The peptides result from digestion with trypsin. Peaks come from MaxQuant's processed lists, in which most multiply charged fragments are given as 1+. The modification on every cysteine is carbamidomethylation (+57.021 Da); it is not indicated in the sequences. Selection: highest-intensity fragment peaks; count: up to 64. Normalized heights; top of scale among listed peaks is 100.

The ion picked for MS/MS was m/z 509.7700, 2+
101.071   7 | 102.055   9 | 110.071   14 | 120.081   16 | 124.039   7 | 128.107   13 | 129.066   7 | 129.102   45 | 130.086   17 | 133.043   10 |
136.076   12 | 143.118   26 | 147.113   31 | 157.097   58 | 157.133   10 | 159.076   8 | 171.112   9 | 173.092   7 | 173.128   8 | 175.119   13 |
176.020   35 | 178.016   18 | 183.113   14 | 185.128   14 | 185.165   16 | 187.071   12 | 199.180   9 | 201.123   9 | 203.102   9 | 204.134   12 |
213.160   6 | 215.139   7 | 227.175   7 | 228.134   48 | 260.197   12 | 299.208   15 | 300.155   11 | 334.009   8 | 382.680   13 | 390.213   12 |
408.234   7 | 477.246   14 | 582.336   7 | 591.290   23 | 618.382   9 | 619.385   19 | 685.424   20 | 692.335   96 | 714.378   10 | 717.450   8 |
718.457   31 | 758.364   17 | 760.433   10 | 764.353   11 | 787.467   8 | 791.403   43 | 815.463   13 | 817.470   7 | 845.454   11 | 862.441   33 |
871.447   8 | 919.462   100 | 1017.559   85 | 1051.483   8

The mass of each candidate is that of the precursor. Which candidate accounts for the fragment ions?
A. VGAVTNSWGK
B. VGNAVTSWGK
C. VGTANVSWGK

Best fit: A
Count of matched b and y ions: 11 for A, 7 for B and 7 for C.

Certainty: 99%
Identified fragments: y(1) +K at 147.113, y(2) +G at 204.134, y(3) +W at 390.213, y(4) +S at 477.246, y(5) +N at 591.290, y(6) +T at 692.335, y(7) +V at 791.403, y(8) +A at 862.441, y(9) +G at 919.462, b(2) +VG at 157.097, b(3) +A at 228.134, y(1)-NH3 at 130.086, a(2) at 129.102, internal GA-CO at 101.071, internal GA at 129.066, internal AV-CO at 143.118, internal AV at 171.112, internal VT-CO at 173.128, internal VT-H2O at 183.113, internal VT at 201.123